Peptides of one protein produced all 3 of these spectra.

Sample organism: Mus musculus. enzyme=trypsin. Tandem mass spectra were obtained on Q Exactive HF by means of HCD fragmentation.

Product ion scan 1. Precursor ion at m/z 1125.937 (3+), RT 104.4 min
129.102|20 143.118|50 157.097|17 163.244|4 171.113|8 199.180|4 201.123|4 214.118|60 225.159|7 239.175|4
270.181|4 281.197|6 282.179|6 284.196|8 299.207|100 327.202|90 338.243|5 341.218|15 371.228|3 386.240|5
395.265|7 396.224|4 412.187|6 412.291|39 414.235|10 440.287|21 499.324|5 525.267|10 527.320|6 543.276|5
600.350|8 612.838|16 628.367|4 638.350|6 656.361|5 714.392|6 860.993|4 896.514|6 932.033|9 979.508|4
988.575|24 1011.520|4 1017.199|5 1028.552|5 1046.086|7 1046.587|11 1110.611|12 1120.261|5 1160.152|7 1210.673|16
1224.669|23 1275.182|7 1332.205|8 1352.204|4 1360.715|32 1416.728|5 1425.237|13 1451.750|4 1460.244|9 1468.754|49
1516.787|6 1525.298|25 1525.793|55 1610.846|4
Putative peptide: GVGIISEGNETVEDIAARLNIPVSQVNPREAK
P(correct): 99%
Could also be: none close
Matched peaks: 129.102 -> a2, 143.118 -> int. GI-CO, 157.097 -> b2, 171.113 -> int. GI, 201.123 -> y2-NH3, 214.118 -> b3, 270.181 -> int. VGI, 284.196 -> int. GII, 299.207 -> a4, 327.202 -> b4, 341.218 -> int. LNI, 371.228 -> int. GIIS, 412.291 -> a5, 414.235 -> int. VSQV, 440.287 -> b5, 499.324 -> a6, 527.320 -> b6, 600.350 -> y5, 612.838 -> y11 2+, 628.367 -> a7, 638.350 -> b7-H2O, 656.361 -> b7, 714.392 -> y6, 860.993 -> y15 2+, 896.514 -> y16 2+, 932.033 -> y17 2+, 988.575 -> y18 2+, 1011.520 -> y9-NH3, 1028.552 -> y9, 1046.086 -> y19 2+, 1046.587 -> y19 2+ isotope, 1110.611 -> y20 2+, 1120.261 -> p-NH3 3+, 1160.152 -> y21 2+, 1210.673 -> y22 2+, 1224.669 -> y11, 1275.182 -> y23 2+, 1332.205 -> y24 2+, 1352.204 -> y25-NH3 2+, 1360.715 -> y25 2+, 1416.728 -> y26-NH3 2+, 1425.237 -> y26 2+, 1460.244 -> y27-NH3 2+, 1468.754 -> y27 2+, 1516.787 -> y28-NH3 2+, 1525.298 -> y28 2+, 1525.793 -> y28 2+ isotope

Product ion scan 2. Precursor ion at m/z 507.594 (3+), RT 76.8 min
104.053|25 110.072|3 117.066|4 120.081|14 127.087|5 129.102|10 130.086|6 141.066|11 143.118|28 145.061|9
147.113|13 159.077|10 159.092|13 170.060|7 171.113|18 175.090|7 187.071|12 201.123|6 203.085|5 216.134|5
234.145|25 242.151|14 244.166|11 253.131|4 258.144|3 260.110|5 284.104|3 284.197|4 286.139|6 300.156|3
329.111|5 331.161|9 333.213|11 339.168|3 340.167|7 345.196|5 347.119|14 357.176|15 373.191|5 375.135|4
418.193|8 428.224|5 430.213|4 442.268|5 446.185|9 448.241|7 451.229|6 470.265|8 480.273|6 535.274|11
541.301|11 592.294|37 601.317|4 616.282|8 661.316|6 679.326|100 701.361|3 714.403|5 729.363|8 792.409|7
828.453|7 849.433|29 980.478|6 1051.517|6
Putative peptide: ADIGIAMGISGSDVSK
P(correct): 99%
Could also be: none close
Matched peaks: 104.053 -> imm M, 117.066 -> int. SG-CO, 129.102 -> y1-H2O, 130.086 -> y1-NH3, 143.118 -> int. IG-CO, 145.061 -> int. SG, 147.113 -> y1, 159.077 -> a2, 171.113 -> int. IG, 175.090 -> int. AM-CO, 187.071 -> b2, 201.123 -> int. IS, 203.085 -> int. AM, 216.134 -> y2-H2O, 234.145 -> y2, 242.151 -> int. GIA, 258.144 -> int. GIS, 284.197 -> int. IGI, 286.139 -> int. DIG, 300.156 -> b3, 331.161 -> y7-H2O 2+, 333.213 -> y3, 339.168 -> b4-H2O, 340.167 -> y7 2+, 347.119 -> int. SGSD, 357.176 -> b4, 373.191 -> int. GIAM, 442.268 -> a5, 448.241 -> y4, 470.265 -> b5, 535.274 -> y5, 541.301 -> b6, 592.294 -> y6, 661.316 -> y7-H2O, 679.326 -> y7, 701.361 -> a8, 729.363 -> b8, 792.409 -> y8, 849.433 -> y9, 980.478 -> y10, 1051.517 -> y11

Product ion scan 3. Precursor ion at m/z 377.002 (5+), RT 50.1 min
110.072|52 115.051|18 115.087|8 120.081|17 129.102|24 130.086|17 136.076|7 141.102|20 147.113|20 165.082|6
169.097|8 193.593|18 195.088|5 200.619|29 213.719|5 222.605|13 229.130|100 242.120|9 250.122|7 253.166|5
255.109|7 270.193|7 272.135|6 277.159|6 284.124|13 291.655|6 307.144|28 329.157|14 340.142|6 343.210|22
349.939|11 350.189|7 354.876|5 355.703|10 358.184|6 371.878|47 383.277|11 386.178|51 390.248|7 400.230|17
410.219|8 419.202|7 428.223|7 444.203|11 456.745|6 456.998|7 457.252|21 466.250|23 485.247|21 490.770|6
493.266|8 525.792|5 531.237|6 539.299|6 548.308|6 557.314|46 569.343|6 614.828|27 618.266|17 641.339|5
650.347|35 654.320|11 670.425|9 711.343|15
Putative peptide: GGDRVPADLRIISSHGCK
P(correct): 99%
Could also be: none close
Matched peaks: 110.072 -> imm H, 115.051 -> b2, 129.102 -> y1-H2O, 130.086 -> y1-NH3, 141.102 -> int. PA-CO, 147.113 -> y1, 169.097 -> int. PA, 193.593 -> b4 2+, 195.088 -> int. HG, 222.605 -> y4 2+, 250.122 -> y2, 270.193 -> int. LR, 272.135 -> int. DR, 284.124 -> int. PAD, 291.655 -> b6 2+, 307.144 -> y3, 329.157 -> int. GDR, 358.184 -> a4, 371.878 -> y10 3+, 383.277 -> int. LRI, 386.178 -> b4, 410.219 -> y11 3+, 428.223 -> int. GDRV, 444.203 -> y4, 457.252 -> a5, 466.250 -> y13 3+, 485.247 -> b5, 531.237 -> y5, 548.308 -> y10-H2O 2+, 557.314 -> y10 2+, 614.828 -> y11 2+, 618.266 -> y6, 641.339 -> y12-H2O 2+, 650.347 -> y12 2+

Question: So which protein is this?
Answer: Sodium/potassium-transporting ATPase subunit alpha-2 (Atp1a2, Q6PIE5).

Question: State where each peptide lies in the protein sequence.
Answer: GGDRVPADLRIISSHGCK (193-210), GVGIISEGNETVEDIAARLNIPVSQVNPREAK (627-658), ADIGIAMGISGSDVSK (725-740).

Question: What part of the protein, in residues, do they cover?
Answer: Sequence coverage: 66/1020 residues, 6%.